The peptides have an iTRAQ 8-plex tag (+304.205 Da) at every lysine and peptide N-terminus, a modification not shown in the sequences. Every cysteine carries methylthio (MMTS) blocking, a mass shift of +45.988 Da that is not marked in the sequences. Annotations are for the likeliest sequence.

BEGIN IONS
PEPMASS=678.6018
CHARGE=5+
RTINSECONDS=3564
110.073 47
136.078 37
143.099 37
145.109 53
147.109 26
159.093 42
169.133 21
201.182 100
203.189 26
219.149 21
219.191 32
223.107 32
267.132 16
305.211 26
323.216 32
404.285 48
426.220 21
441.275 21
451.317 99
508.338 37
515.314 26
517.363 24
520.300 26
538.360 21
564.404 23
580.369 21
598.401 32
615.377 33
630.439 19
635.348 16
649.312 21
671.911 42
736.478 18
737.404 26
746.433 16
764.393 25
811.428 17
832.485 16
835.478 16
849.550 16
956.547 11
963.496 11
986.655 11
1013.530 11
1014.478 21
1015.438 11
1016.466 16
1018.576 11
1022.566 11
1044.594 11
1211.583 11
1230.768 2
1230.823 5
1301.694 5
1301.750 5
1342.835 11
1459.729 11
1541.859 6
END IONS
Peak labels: y1 +K (451.317) | y2 +I (564.404) | y4 +AT (736.478) | y8 (1230.768) | b3(2+) +KYE (515.314) | b5(2+) +TV (615.377) | b6 +I (1342.835) | b6(2+) (671.911) | b9(2+) +MPV (835.478) | H immonium (110.073) | Y immonium (136.078) | cleaved tag (305.211)
Plausible peptides:
- KYETVIMPVFGIATPFHIATIK [strong]
Molecular formula: C140[13C]21H258N35[15N]3O38S
Calculated mass: 3387.9761 Da
Precursor mass error: -1.0 ppm
Share of listed intensity explained: 27%
Cleavages seen: 8 of 21
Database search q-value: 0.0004
Source protein: FACT complex subunit SPT16 (SUPT16H, Q9Y5B9)
Protein positions: 534-555
Organism: Homo sapiens

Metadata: The sample is from Homo sapiens. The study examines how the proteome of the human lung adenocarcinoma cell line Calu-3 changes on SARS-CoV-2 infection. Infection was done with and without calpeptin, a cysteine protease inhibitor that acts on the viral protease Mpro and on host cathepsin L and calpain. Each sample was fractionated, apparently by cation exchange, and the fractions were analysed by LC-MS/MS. Protease: trypsin. Data were collected on TripleTOF 5600.